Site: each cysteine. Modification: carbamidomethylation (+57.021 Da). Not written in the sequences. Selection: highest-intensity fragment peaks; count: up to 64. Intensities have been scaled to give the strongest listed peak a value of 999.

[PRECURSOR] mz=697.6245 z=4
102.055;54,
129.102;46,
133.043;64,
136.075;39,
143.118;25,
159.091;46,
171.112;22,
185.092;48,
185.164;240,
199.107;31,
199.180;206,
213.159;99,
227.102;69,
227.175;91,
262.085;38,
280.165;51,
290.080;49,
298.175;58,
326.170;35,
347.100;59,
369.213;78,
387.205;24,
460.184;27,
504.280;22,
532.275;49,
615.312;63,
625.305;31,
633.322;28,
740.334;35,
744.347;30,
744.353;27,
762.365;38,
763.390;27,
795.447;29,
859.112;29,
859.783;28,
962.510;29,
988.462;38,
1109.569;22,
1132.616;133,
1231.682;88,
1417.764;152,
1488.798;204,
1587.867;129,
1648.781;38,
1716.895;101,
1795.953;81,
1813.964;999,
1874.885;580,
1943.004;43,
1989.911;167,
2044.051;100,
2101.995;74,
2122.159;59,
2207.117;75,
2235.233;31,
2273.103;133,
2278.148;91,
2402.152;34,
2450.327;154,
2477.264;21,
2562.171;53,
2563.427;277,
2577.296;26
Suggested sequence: VIPSIAYTEPEVAWVGLTEKEAKEK (secure, 99%)
Chemical formula: C128H203N29O40
Calculated monoisotopic mass: 2786.4742 Da
Protein: Dihydrolipoyl dehydrogenase (lpdA, P0A9P2)
Taxon: Escherichia coli
Precursor neutral mass: 2786.469 Da
What each peak is: imm(E) = 102.055, y1-H2O = 129.102, imm(Y) = 136.075, VA-CO internal = 143.118, imm(W) = 159.091, VA internal = 171.112, PS internal = 185.092, a2 = 185.164, EP-CO internal = 199.107, b2 = 213.159, EP internal = 227.102, IPS-H2O internal = 280.165, IPS internal = 298.175, PEV internal = 326.170, PSIA internal = 369.213, PSIAY internal = 532.275, PSIAYT internal = 633.322, y23^3+ = 859.112, y8 = 962.510, y10 = 1132.616, y11 = 1231.682, y12 = 1417.764, y13 = 1488.798, y14 = 1587.867, y15 = 1716.895, y16-H2O = 1795.953, y16 = 1813.964, y17 = 1943.004, y18 = 2044.051, y19 = 2207.117, y20 = 2278.148

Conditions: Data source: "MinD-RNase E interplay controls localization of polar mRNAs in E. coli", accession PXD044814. Organism of origin: Escherichia coli. Recorded for this sample: strain: chi1488 (minicell-producing); material: minicells (cell poles); extract: anti-GFP pull-down of MS2-GFP-bound RNA, on-bead tryptic digest. The digesting enzyme was trypsin. The mass spectrometer was Q Exactive Plus. The peak lists were processed by MaxQuant, which moves fragments of known charge to their 1+ m/z.